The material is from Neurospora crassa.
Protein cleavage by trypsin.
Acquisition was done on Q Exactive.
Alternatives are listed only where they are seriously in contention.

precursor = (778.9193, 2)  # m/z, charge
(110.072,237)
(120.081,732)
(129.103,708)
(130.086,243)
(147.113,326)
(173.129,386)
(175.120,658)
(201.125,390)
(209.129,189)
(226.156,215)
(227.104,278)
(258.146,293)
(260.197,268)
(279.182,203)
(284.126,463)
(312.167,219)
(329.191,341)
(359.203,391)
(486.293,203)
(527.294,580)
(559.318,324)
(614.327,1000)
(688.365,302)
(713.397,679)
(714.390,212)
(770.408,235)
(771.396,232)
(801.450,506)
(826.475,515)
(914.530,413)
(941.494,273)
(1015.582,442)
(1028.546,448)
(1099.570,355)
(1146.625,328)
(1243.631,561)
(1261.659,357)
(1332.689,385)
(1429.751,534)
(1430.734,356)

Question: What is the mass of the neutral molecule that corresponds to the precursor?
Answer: Evaluating 2 × (m/z − 1.00728) gives 1555.824 Da.

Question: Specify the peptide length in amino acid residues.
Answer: The peptide is 16 residues long.

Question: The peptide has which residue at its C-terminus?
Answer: Residue: arginine (R).

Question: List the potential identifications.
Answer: LSIGSASDIVSPTPGR
Certainty: firm

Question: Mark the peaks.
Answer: 614.33 is y_6, 713.40 is y_7, 175.12 is y_1, 527.29 is y_5, 1243.63 is y_13, 826.48 is y_8, 1028.55 is y_10, 201.13 is b_2, 173.13 is a_2, 1099.57 is y_11, 329.19 is y_3, 258.15 is internal SIG, 941.49 is y_9, 770.41 is parent-NH3²⁺, 312.17 is y_3-NH3

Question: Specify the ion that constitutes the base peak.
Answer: Peak at m/z 614.327, assigned y_6: the last 6 residues (SPTPGR), charge 1+.